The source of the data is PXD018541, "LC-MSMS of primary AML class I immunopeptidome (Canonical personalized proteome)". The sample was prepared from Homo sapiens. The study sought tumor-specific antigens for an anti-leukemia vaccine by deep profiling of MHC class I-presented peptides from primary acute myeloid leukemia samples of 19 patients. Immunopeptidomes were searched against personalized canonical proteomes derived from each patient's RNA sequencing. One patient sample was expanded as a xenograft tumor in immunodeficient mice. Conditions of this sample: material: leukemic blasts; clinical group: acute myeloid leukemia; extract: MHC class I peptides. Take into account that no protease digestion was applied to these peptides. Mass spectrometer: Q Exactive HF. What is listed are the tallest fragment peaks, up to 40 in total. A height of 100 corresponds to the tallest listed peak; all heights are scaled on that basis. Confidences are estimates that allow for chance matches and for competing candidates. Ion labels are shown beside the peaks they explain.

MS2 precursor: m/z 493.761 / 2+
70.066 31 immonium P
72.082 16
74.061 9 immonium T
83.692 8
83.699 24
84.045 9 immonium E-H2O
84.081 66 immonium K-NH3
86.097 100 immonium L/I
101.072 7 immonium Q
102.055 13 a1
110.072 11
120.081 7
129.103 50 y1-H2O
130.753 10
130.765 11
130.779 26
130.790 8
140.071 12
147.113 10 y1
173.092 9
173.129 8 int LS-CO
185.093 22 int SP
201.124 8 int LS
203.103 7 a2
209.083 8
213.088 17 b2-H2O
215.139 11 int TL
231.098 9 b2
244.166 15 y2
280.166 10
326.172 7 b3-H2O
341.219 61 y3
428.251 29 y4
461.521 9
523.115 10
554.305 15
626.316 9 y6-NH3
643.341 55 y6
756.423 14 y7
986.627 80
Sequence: ETLSQSPPK
Probability correct: 99%
Alternatives: none found
Modified residues: none
Monoisotopic mass: 985.5080 Da
Intensity explained: 67%
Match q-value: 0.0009
Species: Homo sapiens
Order taken from the database: E1-T2, S4-Q5